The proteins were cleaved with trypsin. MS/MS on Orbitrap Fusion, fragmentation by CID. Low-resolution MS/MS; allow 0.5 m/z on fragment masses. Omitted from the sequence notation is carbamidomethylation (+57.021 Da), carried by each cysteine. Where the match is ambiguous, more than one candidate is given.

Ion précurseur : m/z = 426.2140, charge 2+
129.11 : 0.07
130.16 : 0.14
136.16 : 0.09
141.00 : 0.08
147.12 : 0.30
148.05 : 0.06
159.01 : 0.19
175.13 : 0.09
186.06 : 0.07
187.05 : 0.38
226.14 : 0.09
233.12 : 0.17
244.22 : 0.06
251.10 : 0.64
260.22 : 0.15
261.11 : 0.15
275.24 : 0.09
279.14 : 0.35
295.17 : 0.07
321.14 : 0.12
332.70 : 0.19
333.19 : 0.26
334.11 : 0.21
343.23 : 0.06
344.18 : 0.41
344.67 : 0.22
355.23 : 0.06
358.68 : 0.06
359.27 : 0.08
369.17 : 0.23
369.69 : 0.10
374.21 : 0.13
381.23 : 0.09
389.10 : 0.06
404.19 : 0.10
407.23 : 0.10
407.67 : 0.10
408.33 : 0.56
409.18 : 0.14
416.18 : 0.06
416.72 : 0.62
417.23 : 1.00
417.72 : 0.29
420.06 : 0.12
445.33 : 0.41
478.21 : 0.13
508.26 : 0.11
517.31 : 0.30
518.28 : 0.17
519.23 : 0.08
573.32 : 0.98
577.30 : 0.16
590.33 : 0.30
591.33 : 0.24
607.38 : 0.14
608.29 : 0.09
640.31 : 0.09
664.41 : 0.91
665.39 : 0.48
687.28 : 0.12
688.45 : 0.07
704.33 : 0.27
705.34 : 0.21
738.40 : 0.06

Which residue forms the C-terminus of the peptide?
K = lysine.

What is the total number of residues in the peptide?
7 residues.

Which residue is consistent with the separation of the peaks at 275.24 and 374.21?
The step is 98.97; valine (V) has residue mass 99.07 and matches it.

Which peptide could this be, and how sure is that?
DYQAVQK
P(correct): 0.99

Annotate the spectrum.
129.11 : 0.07 [y(1)-H2O]
130.16 : 0.14 [unassigned]
136.16 : 0.09 [Imm-Y]
141.00 : 0.08 [unassigned]
147.12 : 0.30 [y(1)]
148.05 : 0.06 [unassigned]
159.01 : 0.19 [unassigned]
175.13 : 0.09 [unassigned]
186.06 : 0.07 [unassigned]
187.05 : 0.38 [unassigned]
226.14 : 0.09 [unassigned]
233.12 : 0.17 [unassigned]
244.22 : 0.06 [unassigned]
251.10 : 0.64 [a(2)]
260.22 : 0.15 [unassigned]
261.11 : 0.15 [unassigned]
275.24 : 0.09 [y(2)]
279.14 : 0.35 [b(2)]
295.17 : 0.07 [unassigned]
321.14 : 0.12 [unassigned]
332.70 : 0.19 [unassigned]
333.19 : 0.26 [unassigned]
334.11 : 0.21 [unassigned]
343.23 : 0.06 [unassigned]
344.18 : 0.41 [unassigned]
344.67 : 0.22 [unassigned]
355.23 : 0.06 [unassigned]
358.68 : 0.06 [unassigned]
359.27 : 0.08 [unassigned]
369.17 : 0.23 [unassigned]
369.69 : 0.10 [unassigned]
374.21 : 0.13 [y(3)]
381.23 : 0.09 [unassigned]
389.10 : 0.06 [b(3)-H2O]
404.19 : 0.10 [unassigned]
407.23 : 0.10 [b(3)]
407.67 : 0.10 [unassigned]
408.33 : 0.56 [unassigned]
409.18 : 0.14 [unassigned]
416.18 : 0.06 [unassigned]
416.72 : 0.62 [unassigned]
417.23 : 1.00 [p-H2O++]
417.72 : 0.29 [unassigned]
420.06 : 0.12 [unassigned]
445.33 : 0.41 [y(4)]
478.21 : 0.13 [b(4)]
508.26 : 0.11 [unassigned]
517.31 : 0.30 [unassigned]
518.28 : 0.17 [unassigned]
519.23 : 0.08 [unassigned]
573.32 : 0.98 [y(5)]
577.30 : 0.16 [b(5)]
590.33 : 0.30 [unassigned]
591.33 : 0.24 [unassigned]
607.38 : 0.14 [unassigned]
608.29 : 0.09 [unassigned]
640.31 : 0.09 [unassigned]
664.41 : 0.91 [unassigned]
665.39 : 0.48 [unassigned]
687.28 : 0.12 [b(6)-H2O]
688.45 : 0.07 [unassigned]
704.33 : 0.27 [unassigned]
705.34 : 0.21 [unassigned]
738.40 : 0.06 [unassigned]